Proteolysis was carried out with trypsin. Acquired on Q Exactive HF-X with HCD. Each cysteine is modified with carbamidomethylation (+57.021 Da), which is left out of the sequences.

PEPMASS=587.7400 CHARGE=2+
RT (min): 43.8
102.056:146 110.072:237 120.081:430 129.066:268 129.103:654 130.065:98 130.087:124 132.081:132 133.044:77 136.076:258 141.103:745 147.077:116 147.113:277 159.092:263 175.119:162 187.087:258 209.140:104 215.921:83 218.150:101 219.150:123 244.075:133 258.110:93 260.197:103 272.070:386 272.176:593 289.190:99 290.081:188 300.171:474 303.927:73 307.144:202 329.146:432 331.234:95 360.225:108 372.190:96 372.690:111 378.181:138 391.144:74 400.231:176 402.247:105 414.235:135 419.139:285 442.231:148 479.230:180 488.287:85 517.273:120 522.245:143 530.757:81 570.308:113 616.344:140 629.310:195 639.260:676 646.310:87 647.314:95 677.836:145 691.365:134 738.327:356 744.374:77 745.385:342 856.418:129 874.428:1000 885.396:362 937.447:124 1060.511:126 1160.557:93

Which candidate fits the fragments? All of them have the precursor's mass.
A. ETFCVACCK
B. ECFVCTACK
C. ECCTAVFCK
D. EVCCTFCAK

It's B: ECFVCTACK.

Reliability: 0.99
Matched peaks: 639.260 y5 | 129.103 y1-H2O | 120.081 immonium F | 272.070 b2-H2O | 885.396 y7 | 738.327 y6 | 419.139 b3-H2O | 147.113 y1 | 307.144 y2 | 290.081 b2 | 479.230 y4 | 102.056 a1 | 378.181 y3 | 130.087 y1-NH3 | 133.044 immonium C(cam)
Further peaks fit a co-eluting peptide: LWEEQQAAAK, 2+, precursor 587.30. Ions: 218.150 y2 | 289.190 y3 | 300.171 b2 | 360.225 y4 | 488.287 y5 | 616.344 y6 | 745.385 y7 | 874.428 y8 | 1060.511 y9